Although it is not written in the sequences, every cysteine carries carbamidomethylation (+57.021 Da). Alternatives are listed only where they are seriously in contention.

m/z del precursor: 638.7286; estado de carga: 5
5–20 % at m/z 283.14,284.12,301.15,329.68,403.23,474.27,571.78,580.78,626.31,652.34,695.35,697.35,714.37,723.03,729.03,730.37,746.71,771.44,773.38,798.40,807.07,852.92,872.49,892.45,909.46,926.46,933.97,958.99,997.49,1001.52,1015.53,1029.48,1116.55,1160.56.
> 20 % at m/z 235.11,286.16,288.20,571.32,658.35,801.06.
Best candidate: YADGKPVEATQIVLSHQHVDETLSPADIR [very strong, 99%]
Monoisotopic mass: 3188.6102 Da; Mass error: -1.1 ppm; Cleavages seen: 14 of 28; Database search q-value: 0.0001; Neutral mass: 3188.607 Da
Peaks accounted for:
  235.11 b2
  284.12 internal-PAD
  286.16 y5 2+
  288.20 y2
  301.15 internal-DGK
  329.68 y6 2+
  403.23 y3
  474.27 y4
  571.32 y5
  571.78 b11-H2O 2+
  580.78 b11 2+
  626.31 internal-PVEATQ
  658.35 y6
  730.37 b20 3+
  771.44 y7
  773.38 b21 3+
  807.07 b22 3+
  852.92 y15 2+
  872.49 y8
  909.46 y16 2+
  958.99 y17 2+
  1001.52 y9
  1015.53 y18 2+
  1116.55 y10
  1160.56 b11

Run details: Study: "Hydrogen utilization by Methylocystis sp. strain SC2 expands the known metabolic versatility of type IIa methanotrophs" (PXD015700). The sample material stems from Methylocystis hydrogenophila. The protease here was trypsin. The mass spectrometer was Q Exactive.